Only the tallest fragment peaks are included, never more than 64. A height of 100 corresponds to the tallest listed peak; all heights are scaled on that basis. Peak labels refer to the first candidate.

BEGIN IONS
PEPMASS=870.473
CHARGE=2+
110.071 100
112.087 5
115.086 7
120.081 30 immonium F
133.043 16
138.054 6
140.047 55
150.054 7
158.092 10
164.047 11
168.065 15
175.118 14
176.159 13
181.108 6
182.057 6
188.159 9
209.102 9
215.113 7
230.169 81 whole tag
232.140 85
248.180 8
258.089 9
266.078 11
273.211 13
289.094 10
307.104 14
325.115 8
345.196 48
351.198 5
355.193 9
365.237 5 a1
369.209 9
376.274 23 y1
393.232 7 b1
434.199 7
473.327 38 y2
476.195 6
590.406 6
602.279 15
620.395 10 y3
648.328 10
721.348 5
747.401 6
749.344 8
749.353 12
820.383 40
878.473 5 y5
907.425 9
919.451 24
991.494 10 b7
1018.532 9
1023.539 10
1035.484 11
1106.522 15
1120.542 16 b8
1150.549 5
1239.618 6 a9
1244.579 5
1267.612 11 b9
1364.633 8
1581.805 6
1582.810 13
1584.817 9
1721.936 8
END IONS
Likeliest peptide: [TMT6plex]-YGGQNLEEFPK[TMT6plex]
Probability: 0.99
Modified residues: a TMT 6/10/11-plex tag on the N-terminus and a TMT 6/10/11-plex tag on K11
Elemental formula: C74[13C]8H124N16[15N]2O23
Matched intensity: 24%
Bonds covered: 6 of 10
Protein match: ATP synthase-coupling factor 6, mitochondrial (NEMVEDRAFT_v1g248032, A7SY16)
Residues: 85-95
Organism: Nematostella vectensis
Measured neutral mass: 1738.931 Da
Stretches of unproven order: G2-L6

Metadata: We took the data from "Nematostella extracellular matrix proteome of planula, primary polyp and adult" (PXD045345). In terms of species, the sample is from Nematostella vectensis. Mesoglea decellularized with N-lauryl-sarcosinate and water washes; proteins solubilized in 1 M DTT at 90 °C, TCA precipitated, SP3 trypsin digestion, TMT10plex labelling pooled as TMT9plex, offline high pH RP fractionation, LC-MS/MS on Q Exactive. Sample details: material: decellularized mesoglea (extracellular matrix). The sample was digested using trypsin. The peptides were measured on Q Exactive.